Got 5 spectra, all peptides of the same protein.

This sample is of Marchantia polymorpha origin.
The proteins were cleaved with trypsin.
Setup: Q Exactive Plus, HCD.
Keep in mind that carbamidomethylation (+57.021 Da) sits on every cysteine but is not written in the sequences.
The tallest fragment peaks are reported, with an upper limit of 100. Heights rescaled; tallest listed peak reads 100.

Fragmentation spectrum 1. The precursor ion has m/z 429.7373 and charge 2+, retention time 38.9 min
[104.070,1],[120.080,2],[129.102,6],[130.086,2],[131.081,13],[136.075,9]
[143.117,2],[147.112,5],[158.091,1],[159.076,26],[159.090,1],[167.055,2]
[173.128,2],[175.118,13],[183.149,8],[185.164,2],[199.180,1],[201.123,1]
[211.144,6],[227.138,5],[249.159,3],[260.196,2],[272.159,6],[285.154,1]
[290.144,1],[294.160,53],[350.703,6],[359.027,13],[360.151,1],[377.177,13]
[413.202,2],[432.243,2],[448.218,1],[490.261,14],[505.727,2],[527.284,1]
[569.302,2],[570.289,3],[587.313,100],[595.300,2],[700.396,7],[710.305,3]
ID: SALPLSDR (very strong, 99%)
Fragment matches:
y5	587.31
y5++	294.16
b2	159.08
y4	490.26
y1	175.12
y3	377.18
a2	131.08
internal LP-CO	183.15
y6	700.40
b3	272.16
internal LP	211.14
y6++	350.70
y5-NH3	570.29
y5-H2O	569.30
internal LS-CO	173.13
internal PLSD	413.20
y5-H2O++	285.15
internal LS	201.12
y1-NH3	158.09
y3-NH3	360.15
y2	290.14

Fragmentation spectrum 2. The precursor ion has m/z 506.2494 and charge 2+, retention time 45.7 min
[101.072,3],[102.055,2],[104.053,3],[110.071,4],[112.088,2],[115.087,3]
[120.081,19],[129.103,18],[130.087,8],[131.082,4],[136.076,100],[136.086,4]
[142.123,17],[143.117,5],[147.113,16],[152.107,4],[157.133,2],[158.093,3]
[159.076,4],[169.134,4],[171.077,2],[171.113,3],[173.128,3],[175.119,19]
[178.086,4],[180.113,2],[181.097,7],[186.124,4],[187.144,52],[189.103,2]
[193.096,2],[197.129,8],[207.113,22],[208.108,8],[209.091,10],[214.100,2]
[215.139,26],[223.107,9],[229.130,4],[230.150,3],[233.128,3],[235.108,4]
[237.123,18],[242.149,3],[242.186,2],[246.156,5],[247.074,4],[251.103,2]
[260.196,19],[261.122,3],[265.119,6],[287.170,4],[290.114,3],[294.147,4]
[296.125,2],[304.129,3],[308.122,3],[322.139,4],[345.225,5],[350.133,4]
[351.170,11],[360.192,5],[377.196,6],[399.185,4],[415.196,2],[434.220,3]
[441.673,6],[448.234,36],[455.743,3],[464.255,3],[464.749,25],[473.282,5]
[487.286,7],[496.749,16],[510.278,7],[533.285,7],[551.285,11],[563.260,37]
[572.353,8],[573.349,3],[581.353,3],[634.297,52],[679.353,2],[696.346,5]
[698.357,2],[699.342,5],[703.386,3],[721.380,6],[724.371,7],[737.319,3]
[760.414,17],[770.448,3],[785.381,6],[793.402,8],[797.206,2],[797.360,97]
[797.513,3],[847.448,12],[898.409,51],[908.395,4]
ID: ITYADAMAR (very strong, 99%)
Fragment matches:
imm. Y	136.08
y7	797.36
a2	187.14
y6	634.30
y8	898.41
y5	563.26
y4	448.23
b2	215.14
internal YA-CO	207.11
y1	175.12
internal TY-CO	237.12
b2-H2O	197.13
y3	377.20
internal TY	265.12
b3-H2O	360.19
y2	246.16
y2-NH3	229.13
internal YA	235.11
y7++	399.19
internal YAD	350.13
y1-NH3	158.09
imm. M	104.05
imm. R-NH3	112.09

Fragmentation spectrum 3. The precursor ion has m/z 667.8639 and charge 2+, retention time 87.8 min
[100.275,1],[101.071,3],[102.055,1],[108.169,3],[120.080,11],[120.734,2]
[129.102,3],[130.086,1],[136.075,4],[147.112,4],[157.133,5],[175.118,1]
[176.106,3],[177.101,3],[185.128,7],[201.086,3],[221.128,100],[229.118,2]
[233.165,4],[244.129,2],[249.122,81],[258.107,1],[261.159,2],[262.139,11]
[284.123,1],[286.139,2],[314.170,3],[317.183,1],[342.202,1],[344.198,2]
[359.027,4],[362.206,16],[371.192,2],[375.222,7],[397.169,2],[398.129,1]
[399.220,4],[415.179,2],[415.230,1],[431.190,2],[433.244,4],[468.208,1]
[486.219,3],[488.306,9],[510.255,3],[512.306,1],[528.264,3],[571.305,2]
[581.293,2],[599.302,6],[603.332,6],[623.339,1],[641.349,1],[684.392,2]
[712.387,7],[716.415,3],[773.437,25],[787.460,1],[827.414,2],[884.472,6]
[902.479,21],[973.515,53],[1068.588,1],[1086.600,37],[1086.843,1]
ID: TFIAEGLDLIDK (very strong, 99%)
Fragment matches:
a2	221.13
b2	249.12
y9	973.52
y10	1086.60
y7	773.44
y8	902.48
b3	362.21
imm. F	120.08
y2	262.14
y4	488.31
internal IA	185.13
y3	375.22
y5	603.33
y8-H2O	884.47
internal IA-CO	157.13
internal FI-CO	233.17
y1	147.11
internal GLDL	399.22
b4	433.24
internal AE	201.09
y6	716.42
internal IAE	314.17
y1-H2O	129.10
internal FI	261.16
internal GLD	286.14
internal IAEG	371.19
internal EGLD	415.18
internal LD	229.12
b3-H2O	344.20
y2-H2O	244.13
y1-NH3	130.09
imm. E	102.06
internal LDL	342.20
b4-H2O	415.23
y10-H2O	1068.59
internal AEG	258.11

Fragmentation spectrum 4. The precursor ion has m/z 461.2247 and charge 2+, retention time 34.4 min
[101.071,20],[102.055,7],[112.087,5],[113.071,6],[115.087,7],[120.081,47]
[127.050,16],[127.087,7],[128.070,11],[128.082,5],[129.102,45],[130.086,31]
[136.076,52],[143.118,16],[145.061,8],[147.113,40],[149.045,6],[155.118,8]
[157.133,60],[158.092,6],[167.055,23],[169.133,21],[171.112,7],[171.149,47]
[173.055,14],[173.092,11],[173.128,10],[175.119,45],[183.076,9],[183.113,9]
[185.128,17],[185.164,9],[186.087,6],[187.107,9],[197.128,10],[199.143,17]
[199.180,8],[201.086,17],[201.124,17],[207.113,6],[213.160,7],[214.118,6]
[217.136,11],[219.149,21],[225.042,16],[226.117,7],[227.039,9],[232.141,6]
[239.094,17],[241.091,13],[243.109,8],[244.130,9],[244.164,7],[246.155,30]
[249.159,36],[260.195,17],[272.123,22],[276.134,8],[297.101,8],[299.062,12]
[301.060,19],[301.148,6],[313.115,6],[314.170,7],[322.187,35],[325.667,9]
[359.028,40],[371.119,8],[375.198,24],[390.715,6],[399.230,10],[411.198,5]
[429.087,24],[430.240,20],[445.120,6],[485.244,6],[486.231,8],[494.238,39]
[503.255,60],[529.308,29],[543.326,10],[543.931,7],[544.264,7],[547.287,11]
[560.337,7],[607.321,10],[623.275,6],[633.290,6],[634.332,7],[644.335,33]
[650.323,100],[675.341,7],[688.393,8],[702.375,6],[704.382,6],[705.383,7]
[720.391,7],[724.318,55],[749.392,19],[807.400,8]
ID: GDVFQEAR (very strong, 99%)
Fragment matches:
y5	650.32
y4	503.26
imm. F	120.08
y1	175.12
y2	246.16
y3	375.20
b3	272.12
imm. Q	101.07
y6	749.39
b2	173.06
y5++	325.67
a3	244.13
y4-NH3	486.23
a2	145.06
imm. E	102.06
y1-NH3	158.09
y4-H2O	485.24
imm. R-NH3	112.09

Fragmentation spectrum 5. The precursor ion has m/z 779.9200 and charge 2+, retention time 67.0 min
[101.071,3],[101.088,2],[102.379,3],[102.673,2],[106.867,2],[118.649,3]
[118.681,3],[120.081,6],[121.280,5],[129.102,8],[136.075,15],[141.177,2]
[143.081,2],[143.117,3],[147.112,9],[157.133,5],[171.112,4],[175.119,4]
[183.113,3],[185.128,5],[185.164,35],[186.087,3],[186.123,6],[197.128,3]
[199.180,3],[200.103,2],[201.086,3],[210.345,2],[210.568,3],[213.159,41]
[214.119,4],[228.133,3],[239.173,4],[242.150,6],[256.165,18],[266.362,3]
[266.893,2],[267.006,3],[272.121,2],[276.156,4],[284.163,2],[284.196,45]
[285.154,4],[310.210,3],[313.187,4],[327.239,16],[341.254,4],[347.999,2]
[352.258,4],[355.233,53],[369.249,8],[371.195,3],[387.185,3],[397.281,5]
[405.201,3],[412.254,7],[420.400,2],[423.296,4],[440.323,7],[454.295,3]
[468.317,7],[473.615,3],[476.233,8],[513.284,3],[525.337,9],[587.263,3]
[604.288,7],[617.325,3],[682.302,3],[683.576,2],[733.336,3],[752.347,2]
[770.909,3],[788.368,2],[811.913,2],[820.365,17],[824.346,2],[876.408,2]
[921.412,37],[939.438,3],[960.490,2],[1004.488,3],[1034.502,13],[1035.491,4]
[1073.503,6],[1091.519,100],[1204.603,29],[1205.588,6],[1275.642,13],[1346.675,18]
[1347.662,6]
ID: VLAAIGLTSEQAEEK (very strong, 99%)
Fragment matches:
y10	1091.52
b4	355.23
b3	284.20
b2	213.16
y8	921.41
a2	185.16
y11	1204.60
y13	1346.68
internal LAA	256.17
y7	820.37
a4	327.24
y12	1275.64
y9	1034.50
y1	147.11
b6	525.34
y4	476.23
y1-H2O	129.10
internal LAAI	369.25
b5	468.32
a5	440.32
y5	604.29
y10-H2O	1073.50
internal AIG	242.15
internal LA	185.13
internal LA-CO	157.13
internal IG	171.11
y2	276.16
internal AAIG	313.19
y3-H2O	387.19
imm. Q	101.07
y3	405.20
internal AE	201.09
internal IG-CO	143.12
y6	733.34
precursor-H2O++	770.91
y5-NH3	587.26
internal AA	143.08
internal QA	200.10

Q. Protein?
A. Aminoacyl-transfer RNA synthetases class-II family profile domain-containing protein (AXG93_1913s1870, A0A176WL36).

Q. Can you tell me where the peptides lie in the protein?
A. SALPLSDR (77-84), ITYADAMAR (368-376), GDVFQEAR (435-442), TFIAEGLDLIDK (509-520), VLAAIGLTSEQAEEK (594-608).

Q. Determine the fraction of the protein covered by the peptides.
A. 52 out of 685 residues (8%).